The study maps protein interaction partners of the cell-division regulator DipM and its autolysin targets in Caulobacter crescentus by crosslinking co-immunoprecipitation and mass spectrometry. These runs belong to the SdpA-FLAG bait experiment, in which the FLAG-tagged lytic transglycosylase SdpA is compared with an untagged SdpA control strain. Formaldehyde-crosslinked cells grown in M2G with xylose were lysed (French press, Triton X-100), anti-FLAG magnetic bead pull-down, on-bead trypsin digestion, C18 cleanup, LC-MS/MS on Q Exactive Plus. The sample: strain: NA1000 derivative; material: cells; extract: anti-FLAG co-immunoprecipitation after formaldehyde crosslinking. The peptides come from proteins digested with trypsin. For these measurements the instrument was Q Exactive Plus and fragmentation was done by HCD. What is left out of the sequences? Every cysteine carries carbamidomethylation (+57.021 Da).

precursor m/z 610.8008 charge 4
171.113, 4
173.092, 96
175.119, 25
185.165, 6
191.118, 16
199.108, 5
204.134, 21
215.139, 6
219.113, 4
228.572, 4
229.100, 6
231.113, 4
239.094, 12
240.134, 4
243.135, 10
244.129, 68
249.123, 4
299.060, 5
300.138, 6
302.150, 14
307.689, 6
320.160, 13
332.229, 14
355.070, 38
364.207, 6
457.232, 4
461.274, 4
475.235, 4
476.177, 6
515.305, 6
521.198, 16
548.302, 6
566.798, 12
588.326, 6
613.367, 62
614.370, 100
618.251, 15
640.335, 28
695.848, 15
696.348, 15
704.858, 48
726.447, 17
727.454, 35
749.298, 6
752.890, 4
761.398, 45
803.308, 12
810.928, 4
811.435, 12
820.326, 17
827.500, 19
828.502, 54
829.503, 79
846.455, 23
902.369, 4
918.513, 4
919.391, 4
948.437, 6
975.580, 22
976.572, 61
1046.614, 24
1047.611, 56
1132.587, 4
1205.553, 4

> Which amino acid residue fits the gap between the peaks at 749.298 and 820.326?
The interval measures 71.028 and matches alanine (A), residue mass 71.037.

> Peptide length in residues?
Number of residues: 22.

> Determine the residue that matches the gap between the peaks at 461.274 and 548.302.
The difference is 87.028, which corresponds to serine (S), residue mass 87.032.

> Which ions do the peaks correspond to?
204.134 is y2 +GK, 332.229 is y3 +K, 461.274 is y4 +E, 548.302 is y5 +S, 918.513 is y8 +RDV, 1132.587 is y10 +VD, 566.798 is y10(2+), 640.335 is y11(2+) +F, 704.858 is y12(2+) +E, 761.398 is y13(2+) +I, 810.928 is y14(2+) +V, 846.455 is y15(2+) +A, 521.198 is b5, 618.251 is b6 +P, 749.298 is b7 +M, 820.326 is b8 +A, 919.391 is b9 +V, 695.848 is y12-H2O(2+), 696.348 is y12-NH3(2+), 752.890 is y13-NH3(2+), 803.308 is b8-NH3, 902.369 is b9-NH3, 300.138 is int APM

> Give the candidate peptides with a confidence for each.
YGDNAPMAVIEFVDRDVSEKGK
Confidence: 0.99
Probably co-isolated: TAAFTLPLIDR, 2+, precursor 609.35. Ions: 173.092 is b2, 175.119 is y1, 244.129 is b3, 613.367 is y5, 726.447 is y6, 827.500 is y7